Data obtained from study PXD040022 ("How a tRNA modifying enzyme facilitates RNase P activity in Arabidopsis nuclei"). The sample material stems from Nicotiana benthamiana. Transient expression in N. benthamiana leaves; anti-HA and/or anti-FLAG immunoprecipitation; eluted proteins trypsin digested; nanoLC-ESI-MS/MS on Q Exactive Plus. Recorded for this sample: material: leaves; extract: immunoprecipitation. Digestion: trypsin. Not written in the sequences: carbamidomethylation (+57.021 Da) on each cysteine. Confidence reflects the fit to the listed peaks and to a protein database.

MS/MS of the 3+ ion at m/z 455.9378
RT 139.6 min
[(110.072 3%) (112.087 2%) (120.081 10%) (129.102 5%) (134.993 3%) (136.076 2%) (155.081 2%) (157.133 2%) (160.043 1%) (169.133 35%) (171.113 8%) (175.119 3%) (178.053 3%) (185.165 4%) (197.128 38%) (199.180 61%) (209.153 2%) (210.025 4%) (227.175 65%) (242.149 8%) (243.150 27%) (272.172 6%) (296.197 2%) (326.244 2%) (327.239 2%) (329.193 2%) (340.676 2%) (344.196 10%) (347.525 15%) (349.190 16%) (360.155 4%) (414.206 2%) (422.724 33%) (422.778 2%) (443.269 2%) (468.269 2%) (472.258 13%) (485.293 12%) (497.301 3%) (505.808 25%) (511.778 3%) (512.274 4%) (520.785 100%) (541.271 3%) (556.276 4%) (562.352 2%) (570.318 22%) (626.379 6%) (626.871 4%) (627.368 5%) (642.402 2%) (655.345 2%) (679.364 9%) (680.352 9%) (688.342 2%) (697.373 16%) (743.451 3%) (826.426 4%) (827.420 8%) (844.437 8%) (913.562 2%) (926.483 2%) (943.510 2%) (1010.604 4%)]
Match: ILVPVFPDGRPR, secure
Modifications: none
Precursor mass error: -0.9 ppm
Matched intensity: 82%
Source protein: Protein ROOT PRIMORDIUM DEFECTIVE 1-like (LOC107793802, A0A1S4A577)
Protein positions: 544-555
Order not fixed by the main ion series: P7-D8, G9-R10
Fragment ions: y9^2+ 520.785; b2 227.175; a2 199.180; internal-VP 197.128; internal-VP-CO 169.133; y7^2+ 422.724; y4^2+ 243.150; y10^2+ 570.318; y6 697.373; y6^2+ 349.190; y9^3+ 347.525; y8^2+ 472.258; y4 485.293; internal-PVF 344.196; immonium F 120.081; y6-H2O 679.364; y6-NH3 680.352; y7 844.437; y7-NH3 827.420; y2 272.172; internal-PVFPD 556.276; y9-NH3^2+ 512.274; y7-H2O 826.426; internal-FPD 360.155; y1 175.119; y9-H2O^2+ 511.778; y7-NH3^2+ 414.206; y8 943.510; y8-NH3 926.483; internal-VPV 296.197; y6-NH3^2+ 340.676; b3 326.244; y4-NH3 468.269; immonium R-NH3 112.087